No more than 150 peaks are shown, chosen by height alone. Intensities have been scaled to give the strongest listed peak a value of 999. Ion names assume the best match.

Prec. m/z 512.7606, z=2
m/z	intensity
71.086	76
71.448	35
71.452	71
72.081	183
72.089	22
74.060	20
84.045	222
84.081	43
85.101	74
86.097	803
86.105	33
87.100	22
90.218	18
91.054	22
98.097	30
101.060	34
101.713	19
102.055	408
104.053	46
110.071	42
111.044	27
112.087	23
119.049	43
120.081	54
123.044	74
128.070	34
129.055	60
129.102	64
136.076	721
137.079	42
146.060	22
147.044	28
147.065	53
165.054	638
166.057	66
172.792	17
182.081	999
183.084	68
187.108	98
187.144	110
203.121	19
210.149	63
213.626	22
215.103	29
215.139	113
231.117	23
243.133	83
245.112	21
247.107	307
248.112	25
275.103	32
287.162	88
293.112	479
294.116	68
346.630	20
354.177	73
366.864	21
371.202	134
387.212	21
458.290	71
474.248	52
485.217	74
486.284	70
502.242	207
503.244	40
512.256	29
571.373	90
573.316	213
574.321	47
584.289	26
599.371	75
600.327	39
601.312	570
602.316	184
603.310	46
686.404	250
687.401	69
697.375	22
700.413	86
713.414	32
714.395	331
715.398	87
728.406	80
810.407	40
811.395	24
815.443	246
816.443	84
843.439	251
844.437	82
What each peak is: 182.081 (y_1); 86.097 (L/I immonium); 136.076 (Y immonium); 601.312 (b_5); 293.112 (y_2-H2O); 102.055 (E immonium); 714.395 (b_6); 843.439 (b_7); 686.404 (a_6); 815.443 (a_7); 84.045 (E-H2O immonium); 573.316 (a_5); 502.242 (b_4); 602.316 (b_5 isotope); 72.081 (V immonium); 371.202 (b_3); 215.139 (IE-CO internal); 187.108 (a_2); 715.398 (b_6 isotope); 816.443 (a_7 isotope); 243.133 (IE internal); 844.437 (b_7 isotope); 485.217 (b_4-NH3); 354.177 (b_3-NH3); 486.284 (VRMV internal); 687.401 (a_6 isotope); 183.084 (y_1 isotope); 294.116 (y_2-H2O isotope); 474.248 (a_4); 574.321 (a_5 isotope); 104.053 (M immonium); 137.079 (Y immonium isotope); 810.407 (y_6); 503.244 (b_4 isotope); 215.103 (b_2); 584.289 (b_5-NH3); 231.117 (MV internal); 112.087 (R-NH3 immonium); 697.375 (b_6-NH3); 87.100 (L/I immonium isotope); 203.121 (MV-CO internal)
What it could be:
1. DVRMVIEY, probability 98%
PTMs: none | Precursor error: +0.7 ppm | Bonds covered: 6 of 7 | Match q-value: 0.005 | Source protein: Beta-hexosaminidase subunit beta (HEXB, P07686) | Position in protein: 270-277 | Species: Homo sapiens | Observed mass: 1023.507 Da | Order not shown by the fragments: D1-V2

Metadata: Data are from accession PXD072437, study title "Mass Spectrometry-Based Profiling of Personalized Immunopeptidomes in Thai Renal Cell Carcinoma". Organism(s): Homo sapiens. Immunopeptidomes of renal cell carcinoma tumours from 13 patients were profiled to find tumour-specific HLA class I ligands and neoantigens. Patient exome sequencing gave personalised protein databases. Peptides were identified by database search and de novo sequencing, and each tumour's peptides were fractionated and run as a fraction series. Experimental condition: material: kidney tumour tissue; clinical group: renal cell carcinoma; extract: HLA class I immunopeptides (W6/32 immunoprecipitation); fraction: 4. Sample preparation did not include digestion with a protease. Mass spectrometer used: Q Exactive HF.